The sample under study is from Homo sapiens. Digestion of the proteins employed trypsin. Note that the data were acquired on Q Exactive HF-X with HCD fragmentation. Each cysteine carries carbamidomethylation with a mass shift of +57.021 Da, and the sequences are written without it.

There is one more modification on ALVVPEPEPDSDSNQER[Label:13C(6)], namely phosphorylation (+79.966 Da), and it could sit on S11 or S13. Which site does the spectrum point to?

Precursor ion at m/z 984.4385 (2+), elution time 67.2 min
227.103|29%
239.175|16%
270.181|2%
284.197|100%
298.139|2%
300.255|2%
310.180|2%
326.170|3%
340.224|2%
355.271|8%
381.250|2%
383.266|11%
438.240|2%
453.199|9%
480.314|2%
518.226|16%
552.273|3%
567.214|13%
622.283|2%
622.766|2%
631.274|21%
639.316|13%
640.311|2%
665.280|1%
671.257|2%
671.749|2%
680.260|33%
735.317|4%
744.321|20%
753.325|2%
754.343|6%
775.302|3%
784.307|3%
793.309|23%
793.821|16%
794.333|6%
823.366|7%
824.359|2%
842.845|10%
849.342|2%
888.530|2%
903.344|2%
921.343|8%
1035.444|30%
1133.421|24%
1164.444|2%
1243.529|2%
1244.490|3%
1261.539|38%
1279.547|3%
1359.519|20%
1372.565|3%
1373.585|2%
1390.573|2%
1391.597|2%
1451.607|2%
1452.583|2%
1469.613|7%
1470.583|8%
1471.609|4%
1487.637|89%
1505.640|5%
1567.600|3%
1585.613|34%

Site = S11; peptide = ALVVPEPEPDS[Phospho]DSNQER[Label:13C(6)]. y5 at 639.316 and y6 at 754.343 will fit S11 but will not fit S13.

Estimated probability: 0.99
Peak assignments: [(227.103, "internal PE"), (284.197, "b3"), (310.180, "y2"), (326.170, "internal VPE"), (355.271, "a4"), (383.266, "b4"), (438.240, "y3"), (453.199, "internal PEPE"), (480.314, "b5"), (518.226, "y9-98^2"), (567.214, "y9^2"), (622.283, "y5-17"), (631.274, "y11-98^2"), (639.316, "y5"), (665.280, "internal PEPEPD"), (671.257, "y11-18^2"), (671.749, "y11-17^2"), (680.260, "y11^2"), (744.321, "y13-98^2"), (754.343, "y6"), (784.307, "y13-18^2"), (793.309, "y13^2"), (823.366, "y7-98"), (842.845, "y14^2"), (921.343, "y7"), (1035.444, "y9-98"), (1133.421, "y9"), (1261.539, "y11-98"), (1359.519, "y11"), (1390.573, "y12-98"), (1487.637, "y13-98"), (1567.600, "y13-18"), (1585.613, "y13")]